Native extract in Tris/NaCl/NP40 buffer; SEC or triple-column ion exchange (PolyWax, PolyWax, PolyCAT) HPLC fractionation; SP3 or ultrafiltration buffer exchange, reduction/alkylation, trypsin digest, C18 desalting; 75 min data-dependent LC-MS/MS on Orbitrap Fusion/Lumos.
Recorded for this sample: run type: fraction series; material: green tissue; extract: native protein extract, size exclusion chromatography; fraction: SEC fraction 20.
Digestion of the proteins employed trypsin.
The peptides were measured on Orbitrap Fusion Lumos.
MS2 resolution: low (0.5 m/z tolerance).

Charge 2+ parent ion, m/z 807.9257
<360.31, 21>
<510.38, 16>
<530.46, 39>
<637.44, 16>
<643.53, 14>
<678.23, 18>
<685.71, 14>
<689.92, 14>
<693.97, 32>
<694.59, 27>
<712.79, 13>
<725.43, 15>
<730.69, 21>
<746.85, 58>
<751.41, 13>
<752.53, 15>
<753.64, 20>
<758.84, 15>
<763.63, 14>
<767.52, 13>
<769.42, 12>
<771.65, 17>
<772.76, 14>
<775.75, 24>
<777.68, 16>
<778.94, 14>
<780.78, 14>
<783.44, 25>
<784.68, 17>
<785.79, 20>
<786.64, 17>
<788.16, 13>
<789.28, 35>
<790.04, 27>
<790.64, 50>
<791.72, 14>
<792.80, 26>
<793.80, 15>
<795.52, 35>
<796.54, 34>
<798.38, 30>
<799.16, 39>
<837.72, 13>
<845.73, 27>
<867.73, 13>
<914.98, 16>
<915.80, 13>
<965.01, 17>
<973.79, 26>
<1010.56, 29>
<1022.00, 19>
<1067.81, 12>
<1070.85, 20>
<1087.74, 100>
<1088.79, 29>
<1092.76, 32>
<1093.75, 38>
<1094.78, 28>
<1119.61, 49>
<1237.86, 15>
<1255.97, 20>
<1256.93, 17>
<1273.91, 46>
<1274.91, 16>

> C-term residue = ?
Residue: arginine (R).

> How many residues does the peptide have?
The peptide has 15 residues.

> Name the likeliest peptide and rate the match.
EVISVNQDSLGIQGR
Match confidence: 99%

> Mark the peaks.
360.31  y3
530.46  y5
643.53  y6
730.69  y7
845.73  y8
973.79  y9
1087.74  y10
1273.91  y12
693.97  y13 2+
1255.97  b12
752.53  b7-H2O
753.64  b7-NH3
867.73  b8-H2O
1067.81  b10-H2O
1237.86  b12-H2O
799.16  precursor-H2O 2+
1088.79  y10 13C
1256.93  b12 13C
1274.91  y12 13C

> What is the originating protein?
Alpha-galactosidase (SELMODRAFT_83268, D8R2L4), residues 291 to 305 (shared; other genes: 1).

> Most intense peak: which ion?
What appears at m/z 1087.74 is y10, namely the last 10 residues (NQDSLGIQGR), charge 1+.

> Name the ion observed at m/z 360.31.
Peak at m/z 360.31, assigned y3: the last 3 residues (QGR), charge 1+.